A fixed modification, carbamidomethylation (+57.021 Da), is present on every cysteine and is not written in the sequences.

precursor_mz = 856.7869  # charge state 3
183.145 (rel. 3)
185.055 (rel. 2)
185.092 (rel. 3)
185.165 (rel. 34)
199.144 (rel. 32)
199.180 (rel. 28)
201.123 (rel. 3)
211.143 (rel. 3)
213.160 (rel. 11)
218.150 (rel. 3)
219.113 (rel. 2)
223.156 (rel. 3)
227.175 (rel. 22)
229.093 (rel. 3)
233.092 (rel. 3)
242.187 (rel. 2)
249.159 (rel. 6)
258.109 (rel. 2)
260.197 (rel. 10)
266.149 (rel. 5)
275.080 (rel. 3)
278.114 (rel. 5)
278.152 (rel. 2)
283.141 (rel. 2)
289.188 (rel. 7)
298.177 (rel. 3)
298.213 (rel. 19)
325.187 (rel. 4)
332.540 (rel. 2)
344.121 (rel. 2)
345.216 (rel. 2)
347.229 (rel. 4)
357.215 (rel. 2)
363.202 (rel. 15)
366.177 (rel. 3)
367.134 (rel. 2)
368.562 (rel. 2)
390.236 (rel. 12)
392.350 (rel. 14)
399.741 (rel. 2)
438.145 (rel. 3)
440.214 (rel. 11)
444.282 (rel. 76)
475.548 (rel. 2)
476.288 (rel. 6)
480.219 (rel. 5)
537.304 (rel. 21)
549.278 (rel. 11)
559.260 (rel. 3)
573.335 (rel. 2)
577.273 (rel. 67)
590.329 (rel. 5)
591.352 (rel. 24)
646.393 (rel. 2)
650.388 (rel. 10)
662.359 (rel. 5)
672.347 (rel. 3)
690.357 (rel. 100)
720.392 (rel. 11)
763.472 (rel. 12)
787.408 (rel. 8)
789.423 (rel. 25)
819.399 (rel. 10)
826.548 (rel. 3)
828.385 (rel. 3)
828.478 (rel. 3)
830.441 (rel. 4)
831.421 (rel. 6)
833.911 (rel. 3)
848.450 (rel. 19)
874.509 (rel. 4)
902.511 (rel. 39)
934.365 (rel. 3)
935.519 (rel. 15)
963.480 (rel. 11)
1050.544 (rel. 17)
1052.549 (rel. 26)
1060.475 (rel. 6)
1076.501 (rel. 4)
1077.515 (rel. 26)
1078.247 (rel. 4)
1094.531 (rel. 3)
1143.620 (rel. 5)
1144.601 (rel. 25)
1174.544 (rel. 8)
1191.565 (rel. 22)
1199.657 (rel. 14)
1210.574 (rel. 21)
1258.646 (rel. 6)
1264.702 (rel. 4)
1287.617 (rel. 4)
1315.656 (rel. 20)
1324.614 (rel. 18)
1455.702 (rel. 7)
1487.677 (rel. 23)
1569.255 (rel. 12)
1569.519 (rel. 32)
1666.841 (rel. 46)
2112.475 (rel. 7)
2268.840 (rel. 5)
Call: VLPINDHIPPPAINNDQEFPSLK (confidence 0.99)
Mods: none
Molecular formula: C117H182N30O35
Calculated mass: 2567.3384 Da
Explained intensity: 53%
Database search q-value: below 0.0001
Protein: HABP4_PAI-RBP1 domain-containing protein (G4VL28)
Position in protein: 395-417
Organism: Schistosoma mansoni
Order not fixed by the main ion series: V1-L2, P3-H7, P9-A12, L22-K23
Fragment annotation: [(260.197, "y2"), (347.229, "y3"), (444.282, "y4"), (591.352, "y5"), (720.392, "y6"), (848.450, "y7"), (963.480, "y8"), (1077.515, "y9"), (1191.565, "y10"), (1666.841, "y15"), (213.160, "b2"), (789.423, "b7"), (902.511, "b8"), (1264.702, "b12"), (242.187, "y2-H2O"), (573.335, "y5-H2O"), (830.441, "y7-H2O"), (831.421, "y7-NH3"), (1174.544, "y10-NH3"), (1287.617, "y11-NH3"), (1455.702, "y13-NH3"), (185.165, "a2"), (874.509, "a8"), (266.149, "internal PPA"), (298.177, "internal PSL"), (325.187, "internal PIN"), (344.121, "internal NND"), (363.202, "internal PPPA"), (366.177, "internal DHI"), (367.134, "internal NDH"), (440.214, "internal PIND"), (476.288, "internal PPPAI"), (480.219, "internal INDH"), (577.273, "internal PINDH"), (590.329, "internal PPPAIN"), (690.357, "internal PINDHI")]
Probable second peptide in the scan: IIYNCDGDLIFTAAK, charge 2, m/z 857.43; its peaks: y2 218.150, b2 227.175, y3 289.188, b3 390.236, y5 537.304, y6 650.388, y7 763.472, y9 935.519, y10 1050.544, y11 1210.574, y12 1324.614, y13 1487.677

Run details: Species: Schistosoma mansoni. Sample conditions: material: esophageal fragment; time: adult, 45 days after mouse infection. Proteins were proteolysed with trypsin.